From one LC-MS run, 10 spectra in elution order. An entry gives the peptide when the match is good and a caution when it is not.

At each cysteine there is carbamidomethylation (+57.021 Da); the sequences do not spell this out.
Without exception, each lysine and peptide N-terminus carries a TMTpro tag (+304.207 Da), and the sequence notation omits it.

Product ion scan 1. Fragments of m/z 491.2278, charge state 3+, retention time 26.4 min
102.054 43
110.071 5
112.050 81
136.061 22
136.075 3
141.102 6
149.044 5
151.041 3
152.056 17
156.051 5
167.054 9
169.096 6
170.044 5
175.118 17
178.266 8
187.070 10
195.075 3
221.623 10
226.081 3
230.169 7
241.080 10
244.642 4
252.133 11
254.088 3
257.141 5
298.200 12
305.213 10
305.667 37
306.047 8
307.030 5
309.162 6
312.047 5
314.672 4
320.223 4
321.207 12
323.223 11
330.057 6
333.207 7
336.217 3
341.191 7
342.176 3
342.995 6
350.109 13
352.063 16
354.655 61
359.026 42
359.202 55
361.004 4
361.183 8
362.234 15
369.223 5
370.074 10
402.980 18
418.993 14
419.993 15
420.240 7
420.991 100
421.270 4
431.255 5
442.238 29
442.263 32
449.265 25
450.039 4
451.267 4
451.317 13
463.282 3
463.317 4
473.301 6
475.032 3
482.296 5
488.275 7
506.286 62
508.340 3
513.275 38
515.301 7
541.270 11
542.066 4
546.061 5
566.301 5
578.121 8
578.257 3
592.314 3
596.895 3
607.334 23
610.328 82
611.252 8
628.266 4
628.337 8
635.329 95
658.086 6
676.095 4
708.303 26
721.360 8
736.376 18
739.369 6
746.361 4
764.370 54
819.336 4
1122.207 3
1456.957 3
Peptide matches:
  GSGEEPAT[+79.9663]PSR 99%
PTMs: phosphorylation on T8; Theoretical neutral mass: 1470.6676 Da; Precursor mass error: -4.1 ppm
Annotation:
ion	m/z
Imm-E	102.05
internal PA-CO	141.10
internal PA	169.10
y1	175.12
internal GE	187.07
y4-H3PO4^2+	221.62
y5-H3PO4^2+	257.14
whole tag	305.21
y6-H3PO4^2+	305.67
y3-H2O	341.19
y3-NH3	342.18
internal PAT[+79.9663]	350.11
y6^2+	354.66
y3	359.20
b1	362.23
a2	421.27
b2-H2O	431.26
y4-H3PO4	442.24
b2	449.27
b3-H2O	488.28
b3	506.29
y5-H3PO4	513.28
a4	607.33
y6-H3PO4	610.33
y5	611.25
b4	635.33
y6	708.30
a5	736.38
y7-H3PO4	739.37
b5-H2O	746.36
b5	764.37
y7-H2O	819.34

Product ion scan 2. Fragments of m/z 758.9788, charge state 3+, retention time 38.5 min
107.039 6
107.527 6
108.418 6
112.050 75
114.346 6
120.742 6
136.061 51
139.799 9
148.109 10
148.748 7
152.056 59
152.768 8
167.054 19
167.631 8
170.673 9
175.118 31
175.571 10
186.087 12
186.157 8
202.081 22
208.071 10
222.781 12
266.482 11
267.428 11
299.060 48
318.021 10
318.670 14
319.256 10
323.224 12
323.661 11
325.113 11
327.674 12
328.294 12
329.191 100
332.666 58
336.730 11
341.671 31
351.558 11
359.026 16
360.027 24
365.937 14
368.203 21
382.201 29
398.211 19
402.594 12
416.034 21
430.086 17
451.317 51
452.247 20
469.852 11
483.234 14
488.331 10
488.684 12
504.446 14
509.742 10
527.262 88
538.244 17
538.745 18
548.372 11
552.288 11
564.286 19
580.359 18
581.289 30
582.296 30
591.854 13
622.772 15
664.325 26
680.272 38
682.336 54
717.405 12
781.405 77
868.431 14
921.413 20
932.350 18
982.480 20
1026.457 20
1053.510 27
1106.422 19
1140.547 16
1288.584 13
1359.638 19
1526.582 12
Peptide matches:
  M[+15.9949]ETVSNASSSS[+79.9663]NPSS[+79.9663]PGR 45%
  M[+15.9949]ETVSNASSS[+79.9663]SNPSS[+79.9663]PGR 35%
  M[+15.9949]ETVSNASS[+79.9663]SSNPSS[+79.9663]PGR 15%
Annotation, taking the likeliest candidate:
ion	m/z
y1	175.12
y3	329.19
y4-H3PO4	398.21
b1	452.25
b2	581.29
y6-H3PO4	582.30
b3-H2O	664.33
y6	680.27
b3	682.34
b4-CH4SO	717.41
b4	781.41
b5	868.43
b6	982.48
b7	1053.51
b8	1140.55

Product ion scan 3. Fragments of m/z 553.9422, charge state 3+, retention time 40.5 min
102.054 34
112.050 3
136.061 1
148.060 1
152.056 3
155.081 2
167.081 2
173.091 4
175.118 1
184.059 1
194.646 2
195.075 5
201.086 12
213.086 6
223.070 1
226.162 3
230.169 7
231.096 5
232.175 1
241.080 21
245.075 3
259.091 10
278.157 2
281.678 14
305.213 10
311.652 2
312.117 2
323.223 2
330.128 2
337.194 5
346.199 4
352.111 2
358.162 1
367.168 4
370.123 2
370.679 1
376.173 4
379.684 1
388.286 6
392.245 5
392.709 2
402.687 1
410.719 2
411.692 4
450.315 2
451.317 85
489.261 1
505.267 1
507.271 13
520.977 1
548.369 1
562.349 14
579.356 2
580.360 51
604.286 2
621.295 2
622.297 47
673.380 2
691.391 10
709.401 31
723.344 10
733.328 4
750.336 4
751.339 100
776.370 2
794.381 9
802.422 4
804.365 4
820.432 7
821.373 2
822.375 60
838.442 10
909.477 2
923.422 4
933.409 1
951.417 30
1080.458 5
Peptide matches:
  SDDEAEEEK 99%
PTMs: only the fixed ones; Theoretical neutral mass: 1658.8132 Da; Precursor mass error: -5.1 ppm
Annotation:
ion	m/z
Imm-E	102.05
internal EA-CO	173.09
internal EA	201.09
y1^2+	226.16
internal EE-CO	231.10
internal EE-H2O	241.08
internal DE	245.08
internal EE	259.09
y2-H2O^2+	281.68
whole tag	305.21
internal EAE-H2O	312.12
internal EAE	330.13
y3-H2O^2+	346.20
b1	392.25
y4-H2O^2+	410.72
y1	451.32
b2-H2O	489.26
b2	507.27
y2-H2O	562.35
y2	580.36
b3-H2O	604.29
b3	622.30
y3-H2O	691.39
y3	709.40
a4	723.34
b4-H2O	733.33
b4	751.34
a5	794.38
b5-H2O	804.37
y4-H2O	820.43
b5	822.38
y4	838.44
y5	909.48
a6	923.42
b6-H2O	933.41
b6	951.42
b7	1080.46

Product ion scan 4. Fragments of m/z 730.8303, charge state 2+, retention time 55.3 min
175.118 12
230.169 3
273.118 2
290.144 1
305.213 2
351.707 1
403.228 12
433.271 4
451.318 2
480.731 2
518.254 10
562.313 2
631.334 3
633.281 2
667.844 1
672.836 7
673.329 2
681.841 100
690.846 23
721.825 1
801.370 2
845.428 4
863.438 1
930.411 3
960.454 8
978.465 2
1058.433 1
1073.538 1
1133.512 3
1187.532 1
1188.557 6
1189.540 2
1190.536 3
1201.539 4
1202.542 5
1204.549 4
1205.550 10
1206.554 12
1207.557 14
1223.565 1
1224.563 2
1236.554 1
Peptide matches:
  QES[+79.9663]VDDLDR 98%
PTMs: phosphorylation on S3; Theoretical neutral mass: 1459.6517 Da; Precursor mass error: -3.8 ppm
Annotation:
ion	m/z
y1	175.12
y2-NH3	273.12
y2	290.14
whole tag	305.21
y3	403.23
b1	433.27
y4	518.25
b2	562.31
b3-H3PO4	631.33
y5	633.28
prec-H3PO4^2+	681.84
prec-H2O^2+	721.83
y7-H3PO4	801.37
b5-H3PO4	845.43
y8-H3PO4	930.41
b6-H3PO4	960.45
b6	1058.43
b7-H3PO4	1073.54
b8-H3PO4	1188.56

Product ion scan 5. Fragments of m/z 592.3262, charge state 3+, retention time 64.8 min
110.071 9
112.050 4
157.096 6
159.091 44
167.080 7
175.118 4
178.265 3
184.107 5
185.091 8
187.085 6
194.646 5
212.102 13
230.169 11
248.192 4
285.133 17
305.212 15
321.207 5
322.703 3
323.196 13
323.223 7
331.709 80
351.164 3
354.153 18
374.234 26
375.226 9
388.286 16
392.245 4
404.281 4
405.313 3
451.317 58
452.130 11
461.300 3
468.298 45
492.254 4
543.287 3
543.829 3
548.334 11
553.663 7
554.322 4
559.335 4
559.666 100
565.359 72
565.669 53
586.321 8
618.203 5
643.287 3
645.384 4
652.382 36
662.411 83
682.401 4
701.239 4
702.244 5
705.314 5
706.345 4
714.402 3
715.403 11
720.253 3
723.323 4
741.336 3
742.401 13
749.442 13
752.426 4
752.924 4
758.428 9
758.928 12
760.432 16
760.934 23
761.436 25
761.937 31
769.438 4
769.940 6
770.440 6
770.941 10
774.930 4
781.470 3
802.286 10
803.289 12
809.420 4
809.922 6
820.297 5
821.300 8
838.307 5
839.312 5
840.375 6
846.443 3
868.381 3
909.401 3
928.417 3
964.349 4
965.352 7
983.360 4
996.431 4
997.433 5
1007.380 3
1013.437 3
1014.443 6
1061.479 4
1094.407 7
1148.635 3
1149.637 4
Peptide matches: no peptide assigned

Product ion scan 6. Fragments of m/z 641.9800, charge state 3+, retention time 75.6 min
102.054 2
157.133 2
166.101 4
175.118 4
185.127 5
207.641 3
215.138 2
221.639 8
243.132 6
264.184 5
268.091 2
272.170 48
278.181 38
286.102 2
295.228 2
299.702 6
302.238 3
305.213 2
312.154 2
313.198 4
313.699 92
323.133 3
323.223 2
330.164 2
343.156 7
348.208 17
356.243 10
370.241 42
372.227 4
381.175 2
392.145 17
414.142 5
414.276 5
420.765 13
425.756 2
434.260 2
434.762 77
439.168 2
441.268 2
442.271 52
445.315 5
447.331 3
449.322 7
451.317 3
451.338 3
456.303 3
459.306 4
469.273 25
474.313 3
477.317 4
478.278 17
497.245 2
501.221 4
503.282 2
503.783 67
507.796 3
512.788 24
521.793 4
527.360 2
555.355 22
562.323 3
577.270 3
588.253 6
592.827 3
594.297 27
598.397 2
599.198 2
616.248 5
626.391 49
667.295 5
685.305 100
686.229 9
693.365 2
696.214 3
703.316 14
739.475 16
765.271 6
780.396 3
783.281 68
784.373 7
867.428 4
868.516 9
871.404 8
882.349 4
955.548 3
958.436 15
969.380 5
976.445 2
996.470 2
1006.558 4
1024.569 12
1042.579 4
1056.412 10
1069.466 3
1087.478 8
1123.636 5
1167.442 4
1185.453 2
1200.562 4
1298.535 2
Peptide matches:
  HLALESSVPSCS[+79.9663]PR 99%
PTMs: phosphorylation on S12; Theoretical neutral mass: 1922.9246 Da; Precursor mass error: -3.3 ppm
Annotation:
ion	m/z
Imm-E	102.05
internal LA-CO	157.13
y1	175.12
internal LA	185.13
internal LE-CO	215.14
b1^2+	221.64
internal LE	243.13
y2	272.17
b2^2+	278.18
whole tag	305.21
internal LES-H2O	312.15
b3^2+	313.70
internal LES	330.16
y6-H3PO4^2+	343.16
b4^2+	370.24
y6^2+	392.15
a1	414.28
b5-H2O^2+	425.76
b5^2+	434.76
y3	439.17
b1	442.27
b6-H2O^2+	469.27
b6^2+	478.28
y4-H3PO4	501.22
b7-H2O^2+	512.79
b7^2+	521.79
a2	527.36
b2	555.36
b8-H2O^2+	562.32
y5-H3PO4	588.25
a3	598.40
y4	599.20
b3	626.39
y6-H3PO4	685.31
y5	686.23
b4	739.48
y6-H2O	765.27
y6	783.28
y7-H3PO4	784.37
b5	868.52
y8-H3PO4	871.40
y7	882.35
b6	955.55
y9-H3PO4	958.44
y8	969.38
b7-H2O	1024.57
b7	1042.58
y9	1056.41
y10-H3PO4	1087.48
b8-H2O	1123.64
y10-H2O	1167.44
y10	1185.45
y11-H3PO4	1200.56
y11	1298.54

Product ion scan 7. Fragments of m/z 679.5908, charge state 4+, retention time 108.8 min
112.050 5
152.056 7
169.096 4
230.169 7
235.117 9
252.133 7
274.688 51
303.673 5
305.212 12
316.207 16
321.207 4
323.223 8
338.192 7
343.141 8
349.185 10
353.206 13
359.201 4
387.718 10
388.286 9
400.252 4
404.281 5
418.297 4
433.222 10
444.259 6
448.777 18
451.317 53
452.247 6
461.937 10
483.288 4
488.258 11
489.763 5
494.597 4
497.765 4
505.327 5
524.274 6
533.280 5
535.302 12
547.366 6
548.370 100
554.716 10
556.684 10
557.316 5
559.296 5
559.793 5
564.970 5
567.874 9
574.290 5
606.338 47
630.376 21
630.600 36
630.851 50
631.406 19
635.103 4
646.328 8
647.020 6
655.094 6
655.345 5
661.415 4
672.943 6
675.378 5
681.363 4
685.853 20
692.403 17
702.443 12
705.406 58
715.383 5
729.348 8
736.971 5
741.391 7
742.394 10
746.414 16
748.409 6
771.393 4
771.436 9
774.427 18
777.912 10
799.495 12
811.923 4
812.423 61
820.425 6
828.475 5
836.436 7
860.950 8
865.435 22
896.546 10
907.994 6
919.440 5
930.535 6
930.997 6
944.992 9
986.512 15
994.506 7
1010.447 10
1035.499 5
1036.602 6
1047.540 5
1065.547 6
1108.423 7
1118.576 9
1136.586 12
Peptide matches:
  TEAVCLSAPHLAS[+79.9663]PPAT[+79.9663]PK 99%
PTMs: phosphorylation on S13 and phosphorylation on T17; Theoretical neutral mass: 2714.3401 Da; Precursor mass error: -2.2 ppm
Annotation:
ion	m/z
internal AP	169.10
internal PH	235.12
y2^2+	274.69
whole tag	305.21
y3-H3PO4^2+	316.21
y5-H3PO4^2+	400.25
y6-H3PO4^2+	448.78
y1	451.32
y6^2+	497.77
b2	535.30
y2	548.37
b3	606.34
y3-H3PO4	631.41
prec-H3PO4^4+	655.09
prec-H3PO4^4+ isotope	655.35
b10^2+	685.85
y4-H3PO4	702.44
b4	705.41
y11-H3PO4^2+	741.39
b11^2+	742.39
b12^2+	777.91
y5-H3PO4	799.50
b13-H3PO4^2+	812.42
y13-H3PO4^2+	820.43
b14-H3PO4^2+	860.95
b5	865.44
y6-H3PO4	896.55
b16-H3PO4^2+	944.99
b17-H3PO4^2+	1035.50
b7-H2O	1047.54
b7	1065.55
b8-H2O	1118.58
b8	1136.59

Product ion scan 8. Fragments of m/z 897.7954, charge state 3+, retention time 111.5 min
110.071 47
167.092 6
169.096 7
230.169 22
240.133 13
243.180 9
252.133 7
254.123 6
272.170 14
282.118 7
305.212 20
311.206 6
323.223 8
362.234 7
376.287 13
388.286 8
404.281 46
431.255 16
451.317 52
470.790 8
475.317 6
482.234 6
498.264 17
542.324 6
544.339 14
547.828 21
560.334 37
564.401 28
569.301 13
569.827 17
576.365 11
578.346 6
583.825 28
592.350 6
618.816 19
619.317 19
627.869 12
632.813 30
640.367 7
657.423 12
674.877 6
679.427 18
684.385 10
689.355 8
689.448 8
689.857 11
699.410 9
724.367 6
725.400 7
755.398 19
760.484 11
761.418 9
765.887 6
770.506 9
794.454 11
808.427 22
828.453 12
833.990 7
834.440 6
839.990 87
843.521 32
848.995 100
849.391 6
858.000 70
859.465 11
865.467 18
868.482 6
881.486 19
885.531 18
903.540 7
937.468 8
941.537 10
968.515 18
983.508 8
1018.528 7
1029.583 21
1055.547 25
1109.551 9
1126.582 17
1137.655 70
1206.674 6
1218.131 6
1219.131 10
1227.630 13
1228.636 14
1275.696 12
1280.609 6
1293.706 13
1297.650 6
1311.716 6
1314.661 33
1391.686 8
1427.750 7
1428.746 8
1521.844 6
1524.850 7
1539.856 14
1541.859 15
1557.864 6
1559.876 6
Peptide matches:
  GS[+79.9663]IILDSGHLSTASSSDDLK 98%
PTMs: phosphorylation on S2; Theoretical neutral mass: 2690.3661 Da; Precursor mass error: -0.6 ppm
Annotation:
ion	m/z
Imm-H	110.07
internal SGH	282.12
whole tag	305.21
b1	362.23
b2-H3PO4	431.26
y1	451.32
b3-H3PO4	544.34
y2	564.40
b9-H3PO4^2+	583.83
b9^2+	632.81
b10-H3PO4^2+	640.37
b4-H3PO4	657.42
y3	679.43
b10^2+	689.36
b10^2+ isotope	689.86
b4	755.40
b5-H3PO4	770.51
y4	794.45
b5	868.48
y5	881.49
b6-H3PO4	885.53
y6	968.52
b6	983.51
b8-H3PO4	1029.58
y7	1055.55
b8-H2O	1109.55
y8	1126.58
y9	1227.63
y9 isotope	1228.64
y10	1314.66
y11	1427.75
y11 isotope	1428.75

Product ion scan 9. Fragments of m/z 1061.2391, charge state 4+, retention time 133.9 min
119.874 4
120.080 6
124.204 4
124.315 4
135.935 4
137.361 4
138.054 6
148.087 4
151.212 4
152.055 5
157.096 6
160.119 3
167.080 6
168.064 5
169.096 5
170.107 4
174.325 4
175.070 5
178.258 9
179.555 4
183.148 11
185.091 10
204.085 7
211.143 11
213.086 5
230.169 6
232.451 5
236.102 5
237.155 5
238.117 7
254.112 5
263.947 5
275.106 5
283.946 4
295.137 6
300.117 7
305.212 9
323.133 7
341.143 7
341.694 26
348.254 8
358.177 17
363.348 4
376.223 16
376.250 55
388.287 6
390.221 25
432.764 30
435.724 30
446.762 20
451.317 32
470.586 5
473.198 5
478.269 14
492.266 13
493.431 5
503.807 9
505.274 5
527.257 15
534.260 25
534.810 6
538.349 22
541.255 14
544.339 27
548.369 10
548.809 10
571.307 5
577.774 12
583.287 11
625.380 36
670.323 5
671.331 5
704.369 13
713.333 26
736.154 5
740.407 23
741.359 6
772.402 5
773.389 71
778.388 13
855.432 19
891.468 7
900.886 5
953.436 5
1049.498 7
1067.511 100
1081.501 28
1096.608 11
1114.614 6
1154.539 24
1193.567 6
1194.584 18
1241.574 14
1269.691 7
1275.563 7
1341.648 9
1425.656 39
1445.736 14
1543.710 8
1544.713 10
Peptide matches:
  APACS[+79.9663]PLLFSDPLM[+15.9949]GPASASASSSNPSSSPDDDSSK 90%
PTMs: phosphorylation on S5 and oxidation on M14; Theoretical neutral mass: 4240.9315 Da; Precursor mass error: -1.0 ppm
Annotation:
ion	m/z
Imm-F	120.08
internal PS-CO	157.10
internal PS-H2O	167.08
internal PA	169.10
internal SS	175.07
internal PL-CO	183.15
internal PS	185.09
internal PL	211.14
internal DP	213.09
internal SDP	300.12
whole tag	305.21
a1	348.25
internal PLM[+15.9949]	358.18
b1	376.25
y1	451.32
y7^2+	534.26
y2	538.35
b3	544.34
y8^2+	577.77
internal PLM[+15.9949]GPA	583.29
y3	625.38
b4	704.37
y11^2+	713.33
y4	740.41
b5-H3PO4	773.39
y5	855.43
y6-NH3	953.44
y7-H2O	1049.50
y7	1067.51
b7	1081.50
b8-H3PO4	1096.61
y8	1154.54
b8	1194.58
y9	1241.57
b9	1341.65
y11	1425.66
b11-H3PO4	1445.74
b11	1543.71
b11 isotope	1544.71

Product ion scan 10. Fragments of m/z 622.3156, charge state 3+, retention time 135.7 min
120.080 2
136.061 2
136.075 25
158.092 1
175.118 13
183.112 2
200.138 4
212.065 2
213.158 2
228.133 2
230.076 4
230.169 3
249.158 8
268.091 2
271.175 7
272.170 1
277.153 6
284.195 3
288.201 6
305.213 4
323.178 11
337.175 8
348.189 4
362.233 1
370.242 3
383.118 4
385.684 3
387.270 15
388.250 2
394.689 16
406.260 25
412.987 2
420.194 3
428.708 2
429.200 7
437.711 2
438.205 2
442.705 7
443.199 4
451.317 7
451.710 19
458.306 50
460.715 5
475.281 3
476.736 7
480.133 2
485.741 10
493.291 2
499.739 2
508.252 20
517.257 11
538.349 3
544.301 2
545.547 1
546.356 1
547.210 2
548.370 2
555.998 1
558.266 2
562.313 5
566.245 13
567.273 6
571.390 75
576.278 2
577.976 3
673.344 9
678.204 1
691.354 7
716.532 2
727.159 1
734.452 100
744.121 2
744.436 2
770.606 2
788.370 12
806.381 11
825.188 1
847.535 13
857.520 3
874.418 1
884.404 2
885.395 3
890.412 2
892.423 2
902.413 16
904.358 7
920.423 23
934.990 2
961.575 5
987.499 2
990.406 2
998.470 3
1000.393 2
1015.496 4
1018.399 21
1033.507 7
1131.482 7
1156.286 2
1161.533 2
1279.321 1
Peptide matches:
  TSS[+79.9663]EDNLYLAVLR 95%
PTMs: phosphorylation on S3; Theoretical neutral mass: 1863.9304 Da; Precursor mass error: -2.9 ppm
Annotation:
ion	m/z
Imm-Y	136.08
y1-NH3	158.09
y1	175.12
internal NL-CO	200.14
internal VL	213.16
internal NL	228.13
internal DN	230.08
internal LY-CO	249.16
y2-NH3	271.18
internal LY	277.15
internal LAV	284.20
y2	288.20
whole tag	305.21
internal YLA	348.19
y3-NH3	370.24
y3	387.27
b1	406.26
y4	458.31
b2-H2O	475.28
b2	493.29
b3-H3PO4	562.31
y5	571.39
b4-H3PO4	691.35
y6	734.45
b5-H3PO4	806.38
y7	847.54
b5	904.36
b6-H3PO4	920.42
y8	961.58
a6	990.41
b6-H2O	1000.39
b6	1018.40
b7-H3PO4	1033.51
b7	1131.48

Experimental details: Recorded for this sample: fraction: 1. The enzyme used for digestion was trypsin. The technique used to fragment the peptides was HCD.